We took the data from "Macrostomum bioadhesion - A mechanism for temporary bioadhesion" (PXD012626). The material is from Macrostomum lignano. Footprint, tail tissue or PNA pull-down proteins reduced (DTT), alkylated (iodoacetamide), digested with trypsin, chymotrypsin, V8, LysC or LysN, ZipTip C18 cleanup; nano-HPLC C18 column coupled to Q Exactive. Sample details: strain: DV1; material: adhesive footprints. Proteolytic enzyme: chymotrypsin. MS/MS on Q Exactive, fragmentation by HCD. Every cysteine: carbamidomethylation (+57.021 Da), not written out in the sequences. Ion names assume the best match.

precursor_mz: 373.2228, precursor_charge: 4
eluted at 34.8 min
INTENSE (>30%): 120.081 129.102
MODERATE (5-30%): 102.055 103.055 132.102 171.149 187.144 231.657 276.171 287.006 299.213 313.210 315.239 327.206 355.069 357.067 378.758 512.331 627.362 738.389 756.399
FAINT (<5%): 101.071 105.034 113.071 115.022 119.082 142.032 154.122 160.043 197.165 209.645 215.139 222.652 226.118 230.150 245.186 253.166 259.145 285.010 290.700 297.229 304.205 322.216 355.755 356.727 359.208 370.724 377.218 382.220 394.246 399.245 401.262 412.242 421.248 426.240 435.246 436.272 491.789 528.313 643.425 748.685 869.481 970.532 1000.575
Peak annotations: y1 +L at 132.102, y2 +I at 245.186, y3(2+) +K at 187.144, y5 +RN at 643.425, y5(2+) at 322.216, y6(2+) +L at 378.758, y7(2+) +D at 436.272, y8 +E at 1000.575, b2 +FK at 276.171, b3 +T at 377.218, y8-H2O(2+) at 491.789, b2-NH3 at 259.145, b3-H2O at 359.208, internal RNK at 399.245, internal LRNK at 512.331, E immonium at 102.055, F immonium at 120.081
Proposed sequence: FKTIEDLRNKIL (0.50) or FKTIEDLRNKII (0.50)
Leucine and isoleucine cannot be told apart here.